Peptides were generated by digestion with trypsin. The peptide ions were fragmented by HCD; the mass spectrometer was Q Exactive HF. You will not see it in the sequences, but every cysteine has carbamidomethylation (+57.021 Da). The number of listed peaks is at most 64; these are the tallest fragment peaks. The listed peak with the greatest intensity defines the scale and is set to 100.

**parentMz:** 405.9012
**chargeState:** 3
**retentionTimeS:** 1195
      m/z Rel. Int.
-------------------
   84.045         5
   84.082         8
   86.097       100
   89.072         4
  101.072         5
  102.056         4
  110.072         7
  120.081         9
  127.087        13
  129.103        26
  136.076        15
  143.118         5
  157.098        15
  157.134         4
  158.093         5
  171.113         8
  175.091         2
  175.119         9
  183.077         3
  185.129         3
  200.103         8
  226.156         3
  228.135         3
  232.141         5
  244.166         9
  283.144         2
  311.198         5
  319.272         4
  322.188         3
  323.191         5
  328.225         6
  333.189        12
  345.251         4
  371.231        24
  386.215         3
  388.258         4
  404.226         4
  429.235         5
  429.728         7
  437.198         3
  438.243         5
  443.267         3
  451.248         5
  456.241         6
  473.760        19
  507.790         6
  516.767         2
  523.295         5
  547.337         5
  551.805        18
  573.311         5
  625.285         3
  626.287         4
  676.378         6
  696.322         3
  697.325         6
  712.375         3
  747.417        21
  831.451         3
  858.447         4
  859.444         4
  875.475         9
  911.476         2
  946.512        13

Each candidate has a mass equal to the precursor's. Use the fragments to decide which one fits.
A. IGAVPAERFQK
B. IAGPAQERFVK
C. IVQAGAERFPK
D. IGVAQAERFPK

D, that is, IGVAQAERFPK.

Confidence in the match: secure, 99%
Fragment annotation: imm E-H2O = 84.045; imm K-NH3 = 84.082; imm L/I = 86.097; imm Q = 101.072; imm E = 102.056; imm F = 120.081; y1-H2O = 129.103; a2 = 143.118; int(GV) = 157.098; b2 = 171.113; int(AQ) = 200.103; y2-H2O = 226.156; int(GVA) = 228.135; y2 = 244.166; b8-H2O²⁺ = 404.226; y7-H2O²⁺ = 429.235; y7-NH3²⁺ = 429.728; y7²⁺ = 438.243; y8²⁺ = 473.760; y9²⁺ = 523.295; y4 = 547.337; y10²⁺ = 551.805; y5 = 676.378; y6 = 747.417; y7-NH3 = 858.447; y7 = 875.475; y8 = 946.512